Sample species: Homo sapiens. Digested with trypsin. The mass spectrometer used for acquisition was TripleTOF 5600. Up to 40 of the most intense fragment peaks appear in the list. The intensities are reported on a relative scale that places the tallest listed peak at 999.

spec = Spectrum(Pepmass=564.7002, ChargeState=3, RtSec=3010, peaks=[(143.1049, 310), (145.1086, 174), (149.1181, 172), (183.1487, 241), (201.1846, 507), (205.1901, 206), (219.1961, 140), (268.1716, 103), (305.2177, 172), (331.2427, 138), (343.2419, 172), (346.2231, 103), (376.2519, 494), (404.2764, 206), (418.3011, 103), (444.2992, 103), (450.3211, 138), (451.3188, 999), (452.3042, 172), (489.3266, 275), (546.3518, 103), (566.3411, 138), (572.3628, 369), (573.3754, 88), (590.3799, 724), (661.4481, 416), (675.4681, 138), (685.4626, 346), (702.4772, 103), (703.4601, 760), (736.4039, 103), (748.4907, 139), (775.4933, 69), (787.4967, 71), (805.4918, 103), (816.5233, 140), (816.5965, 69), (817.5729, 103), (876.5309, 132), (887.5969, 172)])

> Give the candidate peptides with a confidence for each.
[iTRAQ8plex]-ALTLIAGSPLK[iTRAQ8plex], probability 99%

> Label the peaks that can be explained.
451.3188  y(1)+
661.4481  y(3)+
748.4907  y(4)+
876.5309  y(6)+
376.2519  b(1)+
489.3266  b(2)+
590.3799  b(3)+
703.4601  b(4)+
887.5969  b(6)+
787.4967  y(5)-H2O+
572.3628  b(3)-H2O+
685.4626  b(4)-H2O+
675.4681  a(4)+

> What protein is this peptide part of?
Cullin-associated NEDD8-dissociated protein 1 (CAND1, Q86VP6), residues 631 to 641.